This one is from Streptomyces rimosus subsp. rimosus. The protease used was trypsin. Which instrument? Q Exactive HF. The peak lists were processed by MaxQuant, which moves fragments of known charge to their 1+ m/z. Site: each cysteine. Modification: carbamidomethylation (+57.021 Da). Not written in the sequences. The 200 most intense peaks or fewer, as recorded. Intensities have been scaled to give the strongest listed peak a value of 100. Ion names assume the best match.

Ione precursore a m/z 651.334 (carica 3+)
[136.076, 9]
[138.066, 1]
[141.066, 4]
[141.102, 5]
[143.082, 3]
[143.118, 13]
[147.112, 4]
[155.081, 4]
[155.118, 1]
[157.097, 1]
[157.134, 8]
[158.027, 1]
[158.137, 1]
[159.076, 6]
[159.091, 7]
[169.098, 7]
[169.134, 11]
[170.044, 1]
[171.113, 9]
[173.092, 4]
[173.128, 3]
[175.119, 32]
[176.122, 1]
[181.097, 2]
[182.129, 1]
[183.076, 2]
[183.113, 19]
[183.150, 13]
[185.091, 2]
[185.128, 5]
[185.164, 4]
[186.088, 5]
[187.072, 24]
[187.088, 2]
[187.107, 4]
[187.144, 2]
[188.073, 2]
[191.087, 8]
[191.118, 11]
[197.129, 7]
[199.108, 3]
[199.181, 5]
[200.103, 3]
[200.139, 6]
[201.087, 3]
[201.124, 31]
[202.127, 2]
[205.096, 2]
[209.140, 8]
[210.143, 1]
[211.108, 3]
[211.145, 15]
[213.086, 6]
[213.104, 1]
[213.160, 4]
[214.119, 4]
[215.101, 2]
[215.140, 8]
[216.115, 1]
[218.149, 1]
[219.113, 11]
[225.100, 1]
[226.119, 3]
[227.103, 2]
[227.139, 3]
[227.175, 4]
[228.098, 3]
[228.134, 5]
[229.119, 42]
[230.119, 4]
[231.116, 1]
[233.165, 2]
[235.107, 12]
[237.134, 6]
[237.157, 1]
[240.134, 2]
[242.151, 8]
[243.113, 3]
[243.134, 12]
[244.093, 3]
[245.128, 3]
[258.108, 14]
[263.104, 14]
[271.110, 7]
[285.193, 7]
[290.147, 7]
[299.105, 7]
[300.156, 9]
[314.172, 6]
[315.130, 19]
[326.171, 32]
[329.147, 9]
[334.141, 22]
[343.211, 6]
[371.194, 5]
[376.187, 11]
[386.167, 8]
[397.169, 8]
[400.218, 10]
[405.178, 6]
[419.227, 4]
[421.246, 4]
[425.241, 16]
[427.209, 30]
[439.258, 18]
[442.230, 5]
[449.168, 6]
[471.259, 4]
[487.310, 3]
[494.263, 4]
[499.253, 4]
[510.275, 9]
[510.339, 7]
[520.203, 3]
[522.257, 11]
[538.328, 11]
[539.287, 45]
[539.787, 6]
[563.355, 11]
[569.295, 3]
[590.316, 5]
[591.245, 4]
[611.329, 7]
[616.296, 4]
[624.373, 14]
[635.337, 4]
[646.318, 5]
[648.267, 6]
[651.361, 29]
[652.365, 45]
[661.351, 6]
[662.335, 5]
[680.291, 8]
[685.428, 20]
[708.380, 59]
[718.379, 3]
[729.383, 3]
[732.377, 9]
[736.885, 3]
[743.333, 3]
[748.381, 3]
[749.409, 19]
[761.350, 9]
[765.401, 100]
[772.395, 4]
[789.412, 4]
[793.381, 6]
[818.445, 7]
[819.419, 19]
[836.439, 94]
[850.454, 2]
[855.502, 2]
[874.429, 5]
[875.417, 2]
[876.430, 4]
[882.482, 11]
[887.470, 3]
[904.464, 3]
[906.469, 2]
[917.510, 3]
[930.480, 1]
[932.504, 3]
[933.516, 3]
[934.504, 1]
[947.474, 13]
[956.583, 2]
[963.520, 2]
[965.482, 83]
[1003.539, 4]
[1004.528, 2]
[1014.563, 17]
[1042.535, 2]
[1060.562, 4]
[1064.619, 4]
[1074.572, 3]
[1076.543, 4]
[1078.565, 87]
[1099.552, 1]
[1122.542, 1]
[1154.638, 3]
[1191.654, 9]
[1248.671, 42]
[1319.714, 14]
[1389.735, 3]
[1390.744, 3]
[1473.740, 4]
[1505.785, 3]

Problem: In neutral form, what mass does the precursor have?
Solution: (m/z − 1.00728) × 3 = 1950.980 Da.

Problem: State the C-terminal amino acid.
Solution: R (arginine).

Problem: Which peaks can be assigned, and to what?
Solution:
765.401 → y7
836.439 → y8
1078.565 → y10
965.482 → y9
708.380 → y6
1248.671 → y12
229.119 → b2
175.119 → y1
201.124 → a2
427.209 → y3
187.072 → internal-AD
334.141 → internal-DFA
819.419 → y8-NH3
315.130 → internal-DAAG
1319.714 → y13
263.104 → internal-DF
258.108 → internal-ADA
947.474 → y9-H2O
143.118 → internal-GI-CO
243.134 → internal-LE
235.107 → internal-DF-CO
376.187 → b3
219.113 → internal-FA
191.118 → internal-FA-CO
171.113 → internal-GI
761.350 → b8
1191.654 → y11
329.147 → internal-ADAA
215.140 → internal-LE-CO
157.134 → internal-AL-CO
242.151 → internal-AGI
611.329 → y5
290.147 → y2
169.098 → internal-PA
405.178 → internal-FADA
159.076 → internal-AD-CO
449.168 → internal-DFAD
314.172 → internal-LEA
185.128 → internal-AL
199.181 → internal-IL-CO
141.102 → internal-PA-CO
371.194 → internal-LEAG
874.429 → b9
155.081 → internal-GP
227.175 → internal-IL
1060.562 → y10-H2O
173.092 → internal-EA-CO
201.087 → internal-EA
748.381 → y7-NH3
743.333 → b8-H2O
200.103 → internal-AAG
1505.785 → y15
211.108 → b2-H2O
226.119 → internal-AGP
143.082 → internal-AA
202.127 → a2 13C
183.076 → internal-EA-H2O
158.137 → internal-AL-CO 13C
176.122 → y1 13C

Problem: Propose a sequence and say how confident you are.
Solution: {"IDFADAAGILEAGPALHDR": "near certain"}

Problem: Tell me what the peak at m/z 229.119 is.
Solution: The peak at m/z 229.119 is b2: the first 2 residues (ID), charge 1+.

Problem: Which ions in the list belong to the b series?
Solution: b2, b3, b8 and b9.

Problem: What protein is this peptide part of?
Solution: Enhanced intracellular survival protein (eis2, A0ABY3Z106), residues 160 to 178.

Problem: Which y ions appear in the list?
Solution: y1, y2, y3, y5, y6, y7, y8, y9, y10, y11, y12, y13 and y15.